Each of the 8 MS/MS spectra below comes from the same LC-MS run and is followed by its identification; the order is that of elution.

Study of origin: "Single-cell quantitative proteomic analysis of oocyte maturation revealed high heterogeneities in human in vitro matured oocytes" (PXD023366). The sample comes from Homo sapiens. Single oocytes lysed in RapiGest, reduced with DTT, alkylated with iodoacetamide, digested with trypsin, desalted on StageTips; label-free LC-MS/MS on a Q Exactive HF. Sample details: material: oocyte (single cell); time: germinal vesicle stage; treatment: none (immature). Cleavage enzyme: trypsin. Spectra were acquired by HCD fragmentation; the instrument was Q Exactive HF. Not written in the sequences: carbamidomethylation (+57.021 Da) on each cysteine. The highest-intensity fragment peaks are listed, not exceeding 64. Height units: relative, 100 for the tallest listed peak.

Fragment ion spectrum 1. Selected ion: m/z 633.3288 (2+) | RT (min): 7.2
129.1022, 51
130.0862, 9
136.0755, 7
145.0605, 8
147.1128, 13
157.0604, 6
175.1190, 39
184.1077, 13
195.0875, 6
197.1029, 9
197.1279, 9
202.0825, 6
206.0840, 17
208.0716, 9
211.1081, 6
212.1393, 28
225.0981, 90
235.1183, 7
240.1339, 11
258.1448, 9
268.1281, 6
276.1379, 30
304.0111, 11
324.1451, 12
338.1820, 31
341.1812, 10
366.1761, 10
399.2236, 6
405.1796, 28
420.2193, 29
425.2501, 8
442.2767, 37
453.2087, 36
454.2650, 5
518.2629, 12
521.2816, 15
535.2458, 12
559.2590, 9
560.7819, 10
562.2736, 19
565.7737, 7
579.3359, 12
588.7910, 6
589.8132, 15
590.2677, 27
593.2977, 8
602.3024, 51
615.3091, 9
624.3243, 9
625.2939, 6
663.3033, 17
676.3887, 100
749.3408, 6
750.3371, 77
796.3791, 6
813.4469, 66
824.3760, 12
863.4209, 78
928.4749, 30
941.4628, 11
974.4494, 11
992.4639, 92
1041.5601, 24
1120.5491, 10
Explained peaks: 175.1190 -> y(1)+; 442.2767 -> y(4)+; 579.3359 -> y(5)+; 676.3887 -> y(6)+; 813.4469 -> y(7)+; 928.4749 -> y(8)+; 1041.5601 -> y(9)+; 521.2816 -> y(9)++; 589.8132 -> y(10)++; 225.0981 -> b(2)+; 338.1820 -> b(3)+; 453.2087 -> b(4)+; 590.2677 -> b(5)+; 824.3760 -> b(7)+; 992.4639 -> b(9)+; 425.2501 -> y(4)-NH3+; 974.4494 -> b(9)-H2O+; 197.1029 -> a(2)+; 562.2736 -> a(5)+; 796.3791 -> a(7)+; 624.3243 -> precursor-H2O++; 235.1183 -> HP internal; 366.1761 -> HLD internal
Sequence: SHLDHPHPAVR
How sure: firm, 99%
Other contenders: -
Modifications: none
Theoretical neutral mass: 1264.6425 Da
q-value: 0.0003
Taxon: Homo sapiens

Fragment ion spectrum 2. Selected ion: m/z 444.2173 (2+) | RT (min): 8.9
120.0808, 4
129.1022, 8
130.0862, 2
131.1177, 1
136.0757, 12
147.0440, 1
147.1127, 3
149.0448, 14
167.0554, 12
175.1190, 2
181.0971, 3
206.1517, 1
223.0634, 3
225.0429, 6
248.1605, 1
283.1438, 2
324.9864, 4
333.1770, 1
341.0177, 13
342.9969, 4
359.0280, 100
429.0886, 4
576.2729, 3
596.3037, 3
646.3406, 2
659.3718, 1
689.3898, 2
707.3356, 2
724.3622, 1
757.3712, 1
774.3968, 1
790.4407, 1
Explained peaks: 147.1127 -> y(1)+; 248.1605 -> y(2)+; 596.3037 -> y(5)+; 724.3622 -> y(6)+; 129.1022 -> y(1)-H2O+; 130.0862 -> y(1)-NH3+; 707.3356 -> y(6)-NH3+; 120.0808 -> immonium F; 136.0757 -> immonium Y
Sequence: YQSNFTK
How sure: good, 90%
Other contenders: -
Modifications: none
Theoretical neutral mass: 886.4185 Da
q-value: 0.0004
Taxon: Homo sapiens

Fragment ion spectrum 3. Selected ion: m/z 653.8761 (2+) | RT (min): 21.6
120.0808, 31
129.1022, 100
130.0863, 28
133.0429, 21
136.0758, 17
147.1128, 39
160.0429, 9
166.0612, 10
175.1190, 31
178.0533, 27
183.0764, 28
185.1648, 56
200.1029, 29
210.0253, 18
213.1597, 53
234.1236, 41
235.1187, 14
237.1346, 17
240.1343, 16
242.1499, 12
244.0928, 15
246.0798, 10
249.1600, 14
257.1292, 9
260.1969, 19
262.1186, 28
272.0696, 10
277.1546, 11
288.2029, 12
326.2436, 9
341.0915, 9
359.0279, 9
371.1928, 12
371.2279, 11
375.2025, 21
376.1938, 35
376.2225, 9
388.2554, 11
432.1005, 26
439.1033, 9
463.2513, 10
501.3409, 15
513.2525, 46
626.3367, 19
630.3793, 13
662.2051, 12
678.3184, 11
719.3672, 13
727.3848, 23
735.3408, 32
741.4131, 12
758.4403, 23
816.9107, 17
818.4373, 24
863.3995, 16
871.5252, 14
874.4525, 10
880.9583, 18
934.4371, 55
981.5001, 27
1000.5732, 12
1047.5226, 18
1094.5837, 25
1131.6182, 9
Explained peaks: 147.1128 -> y(1)+; 463.2513 -> y(4)+; 719.3672 -> y(6)+; 818.4373 -> y(7)+; 981.5001 -> y(8)+; 1094.5837 -> y(9)+; 213.1597 -> b(2)+; 326.2436 -> b(3)+; 129.1022 -> y(1)-H2O+; 130.0863 -> y(1)-NH3+; 185.1648 -> a(2)+; 376.2225 -> VIY internal; 136.0758 -> immonium Y
Sequence: IVIYVQQTTNK
How sure: firm, 99%
Other contenders: -
Modifications: none
Theoretical neutral mass: 1305.7293 Da
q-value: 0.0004
Taxon: Homo sapiens
Apparently also in the isolation window: AQKDEEKMEIQEIQLK, 3+, precursor 654.01. Ions: 200.1029 -> b(2)+; 260.1969 -> y(2)+; 388.2554 -> y(3)+; 501.3409 -> y(4)+; 630.3793 -> y(5)+; 758.4403 -> y(6)+; 871.5252 -> y(7)+; 1000.5732 -> y(8)+

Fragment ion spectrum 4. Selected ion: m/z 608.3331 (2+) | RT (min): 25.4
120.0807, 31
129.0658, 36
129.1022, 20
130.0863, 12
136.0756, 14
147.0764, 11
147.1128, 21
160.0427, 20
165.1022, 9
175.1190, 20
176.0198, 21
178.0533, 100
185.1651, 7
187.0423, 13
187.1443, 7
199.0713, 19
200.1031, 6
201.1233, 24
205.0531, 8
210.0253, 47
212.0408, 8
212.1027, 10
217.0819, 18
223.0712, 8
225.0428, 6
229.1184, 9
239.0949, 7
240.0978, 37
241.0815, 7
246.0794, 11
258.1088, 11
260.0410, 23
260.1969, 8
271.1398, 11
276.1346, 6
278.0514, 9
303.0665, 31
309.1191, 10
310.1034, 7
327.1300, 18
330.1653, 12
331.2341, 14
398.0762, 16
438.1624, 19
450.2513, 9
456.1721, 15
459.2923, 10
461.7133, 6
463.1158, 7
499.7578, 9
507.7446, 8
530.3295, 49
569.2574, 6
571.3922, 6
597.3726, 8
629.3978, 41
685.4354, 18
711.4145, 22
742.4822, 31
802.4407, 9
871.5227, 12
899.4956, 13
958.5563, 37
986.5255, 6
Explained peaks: 147.1128 -> y(1)+; 260.1969 -> y(2)+; 331.2341 -> y(3)+; 459.2923 -> y(4)+; 530.3295 -> y(5)+; 629.3978 -> y(6)+; 742.4822 -> y(7)+; 871.5227 -> y(8)+; 958.5563 -> y(9)+; 258.1088 -> b(2)+; 129.1022 -> y(1)-H2O+; 130.0863 -> y(1)-NH3+; 240.0978 -> b(2)-H2O+; 241.0815 -> b(2)-NH3+; 327.1300 -> b(3)-H2O+; 456.1721 -> b(4)-H2O+; 569.2574 -> b(5)-H2O+; 271.1398 -> AQA internal; 330.1653 -> SEL internal
Sequence: EQSELVAQALK
How sure: firm, 99%
Other contenders: -
Modifications: none
Theoretical neutral mass: 1214.6507 Da
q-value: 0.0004
Taxon: Homo sapiens

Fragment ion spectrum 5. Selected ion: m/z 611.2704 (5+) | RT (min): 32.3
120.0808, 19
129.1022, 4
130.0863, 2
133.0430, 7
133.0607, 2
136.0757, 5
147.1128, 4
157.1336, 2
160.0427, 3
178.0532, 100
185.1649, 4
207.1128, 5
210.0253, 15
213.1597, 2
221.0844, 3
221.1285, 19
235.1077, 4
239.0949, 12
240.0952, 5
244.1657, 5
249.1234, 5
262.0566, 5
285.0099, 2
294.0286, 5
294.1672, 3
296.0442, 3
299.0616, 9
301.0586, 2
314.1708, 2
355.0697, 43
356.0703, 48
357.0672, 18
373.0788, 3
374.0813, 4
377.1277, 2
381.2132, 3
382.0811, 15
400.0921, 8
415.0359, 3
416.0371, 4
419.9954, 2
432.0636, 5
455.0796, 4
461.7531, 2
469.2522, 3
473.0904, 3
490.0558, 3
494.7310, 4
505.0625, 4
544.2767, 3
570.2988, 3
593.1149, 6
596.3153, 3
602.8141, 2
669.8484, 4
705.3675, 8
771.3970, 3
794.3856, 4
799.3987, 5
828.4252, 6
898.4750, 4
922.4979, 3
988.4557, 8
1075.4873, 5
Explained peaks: 147.1128 -> y(1)+; 469.2522 -> y(4)+; 570.2988 -> y(5)+; 898.4750 -> y(8)+; 596.3153 -> y(11)++; 669.8484 -> y(12)++; 705.3675 -> y(13)++; 799.3987 -> y(15)++; 249.1234 -> b(2)+; 129.1022 -> y(1)-H2O+; 130.0863 -> y(1)-NH3+; 221.1285 -> a(2)+; 120.0808 -> immonium F; 133.0430 -> immonium C(cam); 136.0757 -> immonium Y
Sequence: TFVQHYECDDCGMAFGHVSQLTGHQK
How sure: good, 90%
Other contenders: -
Modifications: only the fixed ones
Theoretical neutral mass: 3051.3062 Da
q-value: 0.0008
Taxon: Homo sapiens
Apparently also in the isolation window: FSCGNIYSFK, 2+, precursor 611.78. Ions: 235.1077 -> b(2)+; 381.2132 -> y(3)+; 544.2767 -> y(4)+; 828.4252 -> y(7)+; 988.4557 -> y(8)+; 1075.4873 -> y(9)+

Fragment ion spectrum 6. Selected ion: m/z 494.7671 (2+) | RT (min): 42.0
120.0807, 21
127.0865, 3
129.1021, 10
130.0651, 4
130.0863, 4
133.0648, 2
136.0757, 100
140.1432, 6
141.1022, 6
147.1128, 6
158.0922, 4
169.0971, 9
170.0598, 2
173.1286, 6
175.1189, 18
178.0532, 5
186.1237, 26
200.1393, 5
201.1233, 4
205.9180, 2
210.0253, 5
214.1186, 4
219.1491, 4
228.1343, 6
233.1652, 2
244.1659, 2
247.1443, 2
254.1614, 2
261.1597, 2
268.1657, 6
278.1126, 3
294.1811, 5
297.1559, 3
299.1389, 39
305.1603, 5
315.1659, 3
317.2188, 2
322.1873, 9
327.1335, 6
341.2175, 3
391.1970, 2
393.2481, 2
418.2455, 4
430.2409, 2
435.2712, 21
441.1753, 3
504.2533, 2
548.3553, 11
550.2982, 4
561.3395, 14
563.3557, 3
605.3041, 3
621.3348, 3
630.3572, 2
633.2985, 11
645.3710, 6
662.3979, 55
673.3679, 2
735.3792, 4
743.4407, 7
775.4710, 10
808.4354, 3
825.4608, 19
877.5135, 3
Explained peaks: 175.1189 -> y(1)+; 322.1873 -> y(2)+; 435.2712 -> y(3)+; 548.3553 -> y(4)+; 662.3979 -> y(5)+; 825.4608 -> y(6)+; 327.1335 -> b(2)+; 441.1753 -> b(3)+; 158.0922 -> y(1)-NH3+; 305.1603 -> y(2)-NH3+; 418.2455 -> y(3)-NH3+; 645.3710 -> y(5)-NH3+; 808.4354 -> y(6)-NH3+; 299.1389 -> a(2)+; 200.1393 -> NI-CO internal; 228.1343 -> NI internal; 233.1652 -> LF-CO internal; 261.1597 -> LF internal; 278.1126 -> YN internal; 341.2175 -> NIL internal; 391.1970 -> YNI internal; 120.0807 -> immonium F; 136.0757 -> immonium Y
Sequence: YYNILFR
How sure: firm, 99%
Other contenders: -
Modifications: none
Theoretical neutral mass: 987.5178 Da
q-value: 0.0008
Taxon: Homo sapiens
Apparently also in the isolation window: NVTLPAVFK, 2+, precursor 494.80. Ions: 147.1128 -> y(1)+; 214.1186 -> b(2)+; 294.1811 -> y(2)+; 315.1659 -> b(3)+; 393.2481 -> y(3)+; 561.3395 -> y(5)+; 775.4710 -> y(7)+

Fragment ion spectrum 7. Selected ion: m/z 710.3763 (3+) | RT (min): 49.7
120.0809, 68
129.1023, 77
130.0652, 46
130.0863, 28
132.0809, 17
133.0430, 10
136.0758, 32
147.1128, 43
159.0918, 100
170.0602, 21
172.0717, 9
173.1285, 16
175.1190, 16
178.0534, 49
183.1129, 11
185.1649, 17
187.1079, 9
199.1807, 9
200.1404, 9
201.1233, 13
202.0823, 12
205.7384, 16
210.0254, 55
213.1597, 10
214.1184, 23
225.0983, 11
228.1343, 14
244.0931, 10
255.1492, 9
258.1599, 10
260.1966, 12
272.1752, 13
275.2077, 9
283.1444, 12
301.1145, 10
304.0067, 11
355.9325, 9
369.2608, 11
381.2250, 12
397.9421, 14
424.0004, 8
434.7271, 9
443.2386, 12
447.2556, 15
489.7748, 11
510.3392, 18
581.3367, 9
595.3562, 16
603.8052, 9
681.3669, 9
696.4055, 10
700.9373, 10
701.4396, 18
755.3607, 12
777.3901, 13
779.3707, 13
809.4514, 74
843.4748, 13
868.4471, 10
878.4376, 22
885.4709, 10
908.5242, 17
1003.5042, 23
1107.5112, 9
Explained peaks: 147.1128 -> y(1)+; 260.1966 -> y(2)+; 510.3392 -> y(4)+; 696.4055 -> y(6)+; 843.4748 -> y(7)+; 1003.5042 -> y(8)+; 885.4709 -> b(7)+; 443.2386 -> b(7)++; 129.1023 -> y(1)-H2O+; 130.0863 -> y(1)-NH3+; 120.0809 -> immonium F; 133.0430 -> immonium C(cam); 159.0918 -> immonium W
Sequence: WPTHHLLIQCFADHILK
How sure: good, 90%
Other contenders: -
Modifications: only the fixed ones
Theoretical neutral mass: 2128.1040 Da
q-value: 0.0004
Taxon: Homo sapiens

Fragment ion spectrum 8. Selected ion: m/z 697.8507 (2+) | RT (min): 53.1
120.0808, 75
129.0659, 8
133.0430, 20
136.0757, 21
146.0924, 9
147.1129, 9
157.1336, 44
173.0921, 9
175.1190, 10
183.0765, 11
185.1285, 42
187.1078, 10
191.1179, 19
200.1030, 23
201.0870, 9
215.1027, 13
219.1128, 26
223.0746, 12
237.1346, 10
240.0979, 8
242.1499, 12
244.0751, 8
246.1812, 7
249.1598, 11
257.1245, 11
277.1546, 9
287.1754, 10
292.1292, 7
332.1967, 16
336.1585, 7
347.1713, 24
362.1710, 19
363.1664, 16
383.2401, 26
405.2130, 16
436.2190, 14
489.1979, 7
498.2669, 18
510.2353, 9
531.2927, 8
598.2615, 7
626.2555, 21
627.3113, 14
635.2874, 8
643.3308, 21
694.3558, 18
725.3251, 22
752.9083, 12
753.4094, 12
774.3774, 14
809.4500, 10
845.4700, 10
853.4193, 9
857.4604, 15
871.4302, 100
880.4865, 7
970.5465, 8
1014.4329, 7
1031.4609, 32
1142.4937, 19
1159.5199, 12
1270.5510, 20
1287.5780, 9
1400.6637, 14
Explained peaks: 175.1190 -> y(1)+; 643.3308 -> y(5)+; 857.4604 -> y(7)+; 970.5465 -> y(8)+; 244.0751 -> b(2)-H2O+; 133.0430 -> a(1)+; 136.0757 -> immonium Y
Sequence: CTYLTIPNWAR
How sure: good, 90%
Other contenders: -
Modifications: only the fixed ones
Theoretical neutral mass: 1393.6813 Da
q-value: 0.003
Taxon: Homo sapiens